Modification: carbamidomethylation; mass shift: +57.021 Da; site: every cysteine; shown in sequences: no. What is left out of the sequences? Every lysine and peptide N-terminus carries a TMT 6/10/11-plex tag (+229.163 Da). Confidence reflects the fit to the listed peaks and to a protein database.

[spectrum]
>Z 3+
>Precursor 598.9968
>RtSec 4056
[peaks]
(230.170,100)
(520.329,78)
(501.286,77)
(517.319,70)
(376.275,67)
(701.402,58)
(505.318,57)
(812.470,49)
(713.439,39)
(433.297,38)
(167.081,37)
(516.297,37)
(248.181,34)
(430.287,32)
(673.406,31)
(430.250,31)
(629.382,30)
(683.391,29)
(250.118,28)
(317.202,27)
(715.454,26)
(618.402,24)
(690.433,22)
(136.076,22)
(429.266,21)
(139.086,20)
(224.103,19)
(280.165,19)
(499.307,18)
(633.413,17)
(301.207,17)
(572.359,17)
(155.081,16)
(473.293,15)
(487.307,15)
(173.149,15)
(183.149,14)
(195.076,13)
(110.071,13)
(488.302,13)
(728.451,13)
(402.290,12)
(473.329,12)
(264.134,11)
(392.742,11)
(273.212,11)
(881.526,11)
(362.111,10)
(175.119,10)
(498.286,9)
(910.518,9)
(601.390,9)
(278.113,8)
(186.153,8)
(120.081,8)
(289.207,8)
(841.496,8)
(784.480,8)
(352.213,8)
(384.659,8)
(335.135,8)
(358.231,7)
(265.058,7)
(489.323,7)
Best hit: AEAVLQS[Phospho]PGLSGK - 99%
Calculated monoisotopic mass: 1793.9694 Da | Precursor mass error: -0.5 ppm | Share of listed intensity explained: 37% | Backbone bonds with an ion: 10 of 12 | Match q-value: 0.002 | Source protein: Protein flightless-1 homolog (FLII, Q13045) | Position in protein: 850-862 | Protein's organism: Homo sapiens | Termini: one end was not made by the enzyme
Explained peaks:
230.170  cleaved tag
520.329  y3+
501.286  b3+
376.275  y1+
713.439  b5+
433.297  y2+
673.406  y5-NH3+
430.250  b2+
690.433  y5+
633.413  y4+
301.207  b1+
473.293  a3+
273.212  a1+
910.518  b7-H3PO4+
841.496  b6+

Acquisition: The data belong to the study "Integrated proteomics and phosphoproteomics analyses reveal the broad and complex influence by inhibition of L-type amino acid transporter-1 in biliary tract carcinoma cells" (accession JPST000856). Species of origin: Homo sapiens. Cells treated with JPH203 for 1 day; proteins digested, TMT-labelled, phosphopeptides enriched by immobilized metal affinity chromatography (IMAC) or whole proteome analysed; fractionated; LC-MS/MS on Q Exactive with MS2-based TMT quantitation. Recorded for this sample: strain: HuCCT1; material: biliary tract cancer cells; extract: IMAC phosphopeptide enrichment. Enzyme used for proteolysis: trypsin. The mass spectrometer used for acquisition was Q Exactive.